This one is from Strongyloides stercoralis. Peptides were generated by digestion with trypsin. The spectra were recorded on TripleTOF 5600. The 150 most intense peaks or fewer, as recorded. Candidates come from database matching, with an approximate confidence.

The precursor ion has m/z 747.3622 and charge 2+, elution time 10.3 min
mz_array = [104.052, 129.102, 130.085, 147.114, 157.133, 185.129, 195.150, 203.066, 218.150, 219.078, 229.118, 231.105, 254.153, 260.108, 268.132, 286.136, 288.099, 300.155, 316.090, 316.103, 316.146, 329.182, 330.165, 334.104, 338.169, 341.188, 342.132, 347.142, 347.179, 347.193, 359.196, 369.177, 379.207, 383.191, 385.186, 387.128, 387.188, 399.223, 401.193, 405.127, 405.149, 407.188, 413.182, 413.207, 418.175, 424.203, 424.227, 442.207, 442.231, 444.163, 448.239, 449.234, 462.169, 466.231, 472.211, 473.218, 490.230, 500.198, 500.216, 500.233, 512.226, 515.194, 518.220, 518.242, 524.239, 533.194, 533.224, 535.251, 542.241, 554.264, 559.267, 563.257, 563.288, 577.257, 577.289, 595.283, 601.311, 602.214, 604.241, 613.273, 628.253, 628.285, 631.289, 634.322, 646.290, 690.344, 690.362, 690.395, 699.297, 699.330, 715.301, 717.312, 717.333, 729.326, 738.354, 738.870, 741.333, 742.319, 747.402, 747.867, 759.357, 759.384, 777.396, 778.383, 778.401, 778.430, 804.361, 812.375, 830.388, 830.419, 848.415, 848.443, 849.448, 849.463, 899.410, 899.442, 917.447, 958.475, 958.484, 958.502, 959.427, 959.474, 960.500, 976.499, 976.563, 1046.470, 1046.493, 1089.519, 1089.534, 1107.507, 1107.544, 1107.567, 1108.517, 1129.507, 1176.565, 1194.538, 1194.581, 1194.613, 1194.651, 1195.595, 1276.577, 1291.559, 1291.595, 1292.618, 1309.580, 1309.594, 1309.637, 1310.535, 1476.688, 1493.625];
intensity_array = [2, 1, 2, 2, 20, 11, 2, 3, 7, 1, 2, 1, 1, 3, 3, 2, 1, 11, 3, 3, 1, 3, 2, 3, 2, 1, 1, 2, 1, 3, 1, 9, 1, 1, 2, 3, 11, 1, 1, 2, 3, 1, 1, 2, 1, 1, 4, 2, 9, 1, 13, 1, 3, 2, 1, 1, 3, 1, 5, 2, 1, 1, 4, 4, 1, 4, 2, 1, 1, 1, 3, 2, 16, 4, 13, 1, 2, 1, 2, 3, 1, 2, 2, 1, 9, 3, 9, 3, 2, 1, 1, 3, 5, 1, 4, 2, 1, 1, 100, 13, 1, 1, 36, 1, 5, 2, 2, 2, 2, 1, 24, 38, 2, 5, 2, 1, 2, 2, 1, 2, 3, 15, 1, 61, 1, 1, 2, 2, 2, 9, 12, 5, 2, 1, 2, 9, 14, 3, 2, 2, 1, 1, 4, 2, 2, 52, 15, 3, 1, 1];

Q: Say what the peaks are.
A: 147.114 [y1]; 218.150 [y2]; 347.193 [y3]; 448.239 [y4]; 577.289 [y5]; 690.362 [y6]; 777.396 [y7]; 848.443 [y8]; 976.499 [y9]; 1107.544 [y10]; 554.264 [y10++]; 1194.581 [y11]; 1309.594 [y12]; 185.129 [b2]; 300.155 [b3]; 387.188 [b4]; 518.220 [b5]; 646.290 [b6]; 717.333 [b7]; 804.361 [b8]; 917.447 [b9]; 1046.493 [b10]; 1276.577 [b12]; 129.102 [y1-H2O]; 130.085 [y1-NH3]; 329.182 [y3-H2O]; 330.165 [y3-NH3]; 559.267 [y5-H2O]; 759.384 [y7-H2O]; 830.419 [y8-H2O]; 958.484 [y9-H2O]; 959.474 [y9-NH3]; 1089.519 [y10-H2O]; 1176.565 [y11-H2O]; 1291.595 [y12-H2O]; 369.177 [b4-H2O]; 500.216 [b5-H2O]; 628.285 [b6-H2O]; 699.330 [b7-H2O]; 899.442 [b9-H2O]; 1129.507 [b11-H2O]; 157.133 [a2]; 359.196 [a4]; 738.354 [parent-H2O++]; 203.066 [int. DS]; 229.118 [int. ID]; 260.108 [int. MQ]; 347.142 [int. SMQ]; 418.175 [int. SMQA]; 462.169 [int. DSMQ]; 104.052 [imm M]; 778.401 [y7 13C]; 849.448 [y8 13C]

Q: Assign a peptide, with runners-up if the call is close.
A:
1. AIDSMQASLETEAK (prob. 99%)